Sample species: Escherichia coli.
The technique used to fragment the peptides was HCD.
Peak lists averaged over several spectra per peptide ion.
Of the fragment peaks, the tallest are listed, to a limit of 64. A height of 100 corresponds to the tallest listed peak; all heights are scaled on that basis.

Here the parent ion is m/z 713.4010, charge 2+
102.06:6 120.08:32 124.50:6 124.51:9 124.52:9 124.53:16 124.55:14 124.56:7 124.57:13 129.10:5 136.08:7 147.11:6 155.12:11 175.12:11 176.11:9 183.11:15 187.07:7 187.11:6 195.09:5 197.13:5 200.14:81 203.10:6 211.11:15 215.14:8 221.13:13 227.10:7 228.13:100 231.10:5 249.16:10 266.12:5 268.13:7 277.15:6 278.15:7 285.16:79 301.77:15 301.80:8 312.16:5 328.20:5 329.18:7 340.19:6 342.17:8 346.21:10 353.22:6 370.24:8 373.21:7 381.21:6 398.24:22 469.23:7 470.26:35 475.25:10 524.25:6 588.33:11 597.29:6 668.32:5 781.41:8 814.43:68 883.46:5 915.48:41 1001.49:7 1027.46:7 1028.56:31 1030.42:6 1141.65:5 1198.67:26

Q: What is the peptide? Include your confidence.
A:
1. NLGLLTPELEQAK, probability 99%

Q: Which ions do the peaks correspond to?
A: 102.06 Imm-E | 129.10 y1-18 | 147.11 y1 | 197.13 internal-LT-18 | 200.14 a2 | 211.11 b2-17 | 215.14 internal-LT | 227.10 internal-PE | 228.13 b2 | 268.13 b3-17 | 285.16 b3 | 328.20 y3-18 | 329.18 y3-17 | 340.19 internal-PEL | 346.21 y3 | 370.24 a4 | 381.21 b4-17 | 398.24 b4 | 469.23 internal-PELE | 475.25 y4 | 588.33 y5 | 597.29 internal-PELEQ | 668.32 internal-PELEQA | 814.43 y7 | 915.48 y8 | 1028.56 y9 | 1141.65 y10 | 1198.67 y11

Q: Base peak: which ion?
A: The peak at m/z 228.13 is assigned to b2, which represents the first 2 residues (NL), charge 1+.

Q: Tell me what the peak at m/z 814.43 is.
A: Ion: y7. m/z: 814.43. Corresponds to the last 7 residues (PELEQAK), charge 1+.

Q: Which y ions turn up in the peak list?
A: y1, y3, y4, y5, y7, y8, y9, y10 and y11.